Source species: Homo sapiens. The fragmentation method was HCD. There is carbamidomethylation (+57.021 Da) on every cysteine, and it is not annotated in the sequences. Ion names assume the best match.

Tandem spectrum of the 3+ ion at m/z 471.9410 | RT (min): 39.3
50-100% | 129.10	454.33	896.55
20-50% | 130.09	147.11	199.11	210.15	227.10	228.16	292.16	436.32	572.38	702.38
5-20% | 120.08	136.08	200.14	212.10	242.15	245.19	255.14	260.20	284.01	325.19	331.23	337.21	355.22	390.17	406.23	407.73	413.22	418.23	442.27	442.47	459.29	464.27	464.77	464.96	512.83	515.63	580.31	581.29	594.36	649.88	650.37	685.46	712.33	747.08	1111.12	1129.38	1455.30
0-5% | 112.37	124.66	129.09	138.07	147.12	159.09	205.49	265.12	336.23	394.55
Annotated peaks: 129.10: y_1-H2O; 896.55: y_8; 199.11: a_2; 147.11: y_1; 227.10: b_2; 572.38: y_5; 130.09: y_1-NH3; 292.16: YK internal; 649.88: y_11-H2O++; 212.10: PN internal; 650.37: y_11-NH3++; 459.29: y_4; 594.36: y_10++; 685.46: y_6; 442.27: y_4-NH3; 242.15: IQ internal; 136.08: immonium Y; 260.20: y_2; 512.83: y_9++; 712.33: b_6-NH3; 325.19: PNL internal; 331.23: y_3; 390.17: b_3
Suggested sequence: PEYKPNLIQALK, probability 99%
Monoisotopic mass: 1412.8028 Da
Share of listed intensity explained: 57%
Backbone bonds with an ion: 9 of 11
Protein: Forkhead box protein N2 (FOXN2, P32314)
Location: 191-202
Species: Homo sapiens
Residues the ladder does not order: P1-E2, P5-N6